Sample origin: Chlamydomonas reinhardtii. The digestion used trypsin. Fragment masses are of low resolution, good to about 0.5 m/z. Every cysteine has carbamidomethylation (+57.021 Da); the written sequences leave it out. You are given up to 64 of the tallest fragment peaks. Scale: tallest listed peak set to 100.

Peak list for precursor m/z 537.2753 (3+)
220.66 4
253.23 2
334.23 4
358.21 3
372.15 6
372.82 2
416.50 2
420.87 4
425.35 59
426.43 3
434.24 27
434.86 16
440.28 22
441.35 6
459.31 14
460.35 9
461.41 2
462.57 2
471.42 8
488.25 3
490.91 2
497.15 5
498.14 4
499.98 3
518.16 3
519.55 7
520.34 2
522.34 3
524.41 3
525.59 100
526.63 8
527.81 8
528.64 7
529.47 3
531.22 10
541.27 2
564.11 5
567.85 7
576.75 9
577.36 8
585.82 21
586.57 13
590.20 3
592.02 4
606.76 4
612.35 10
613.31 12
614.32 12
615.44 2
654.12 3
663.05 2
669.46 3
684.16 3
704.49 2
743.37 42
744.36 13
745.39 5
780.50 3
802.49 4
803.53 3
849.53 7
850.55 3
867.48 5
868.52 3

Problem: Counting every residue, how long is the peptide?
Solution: Residue count: 15.

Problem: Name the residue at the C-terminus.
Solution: The residue is arginine (R).

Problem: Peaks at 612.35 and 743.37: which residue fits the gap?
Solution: Gap: 131.02 | Match: methionine (M) | Residue mass: 131.04

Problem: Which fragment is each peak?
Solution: y4 (440.28) | y6 (669.46) | y8 (867.48) | y8(2+) (434.24) | b6 (612.35) | b7 (743.37) | b11(2+) (585.82) | y8-H2O(2+) (425.35) | b11-H2O(2+) (576.75) | y4+i (441.35) | b7+i (744.36) | y8+i (868.52)

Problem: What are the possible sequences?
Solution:
1. ERPASAMPTQTPPAR, 0.99